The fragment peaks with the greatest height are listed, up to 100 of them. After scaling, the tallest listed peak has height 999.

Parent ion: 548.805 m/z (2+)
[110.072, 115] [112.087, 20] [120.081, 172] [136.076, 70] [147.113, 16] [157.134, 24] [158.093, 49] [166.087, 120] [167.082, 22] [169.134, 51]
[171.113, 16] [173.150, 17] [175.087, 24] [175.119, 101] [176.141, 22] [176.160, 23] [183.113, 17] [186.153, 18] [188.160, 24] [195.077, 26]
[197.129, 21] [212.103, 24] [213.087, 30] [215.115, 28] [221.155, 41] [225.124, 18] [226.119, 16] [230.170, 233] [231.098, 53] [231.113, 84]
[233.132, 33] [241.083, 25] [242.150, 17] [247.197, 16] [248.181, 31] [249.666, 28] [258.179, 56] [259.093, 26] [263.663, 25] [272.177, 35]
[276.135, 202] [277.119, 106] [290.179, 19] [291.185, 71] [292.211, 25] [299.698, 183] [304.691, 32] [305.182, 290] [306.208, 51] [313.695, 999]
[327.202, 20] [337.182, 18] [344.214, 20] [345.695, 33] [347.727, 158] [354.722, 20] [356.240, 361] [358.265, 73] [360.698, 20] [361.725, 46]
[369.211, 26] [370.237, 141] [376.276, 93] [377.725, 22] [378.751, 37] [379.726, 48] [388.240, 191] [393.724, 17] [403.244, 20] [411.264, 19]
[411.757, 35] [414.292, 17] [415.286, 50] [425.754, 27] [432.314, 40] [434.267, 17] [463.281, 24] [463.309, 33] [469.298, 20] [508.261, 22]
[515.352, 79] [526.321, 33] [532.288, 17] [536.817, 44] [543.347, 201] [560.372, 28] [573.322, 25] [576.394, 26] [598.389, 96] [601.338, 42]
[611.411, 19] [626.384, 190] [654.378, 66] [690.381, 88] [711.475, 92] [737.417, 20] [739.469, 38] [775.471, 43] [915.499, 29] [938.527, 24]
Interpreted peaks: 120.081 (imm(F)) | 166.087 (y1+) | 230.170 (intact tag) | 276.135 (y2-H2O+) | 277.119 (y2-NH3+) | 337.182 (b4-NH3++) | 345.695 (b4++) | 393.724 (b5-NH3++) | 415.286 (b2+) | 515.352 (a3+) | 526.321 (b3-NH3+) | 543.347 (b3+) | 626.384 (b4-CH4SO+) | 690.381 (b4+) | 739.469 (b5-CH4SO+)
Top hit: K(tmt)GQM(ox)IQF (less likely, 35%); something else (more likely than not, 65%)
Precursor neutral mass: 1095.595 Da

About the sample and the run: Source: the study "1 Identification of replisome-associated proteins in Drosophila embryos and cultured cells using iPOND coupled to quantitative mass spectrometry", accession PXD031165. In terms of species, the sample is from Drosophila melanogaster. Recorded for this sample: extract: iPOND streptavidin pull-down of EdU-labelled nascent chromatin; multiplexed conditions: EdU pulse and thymidine chase replicates. Digested with trypsin. Note that fragmentation was by HCD.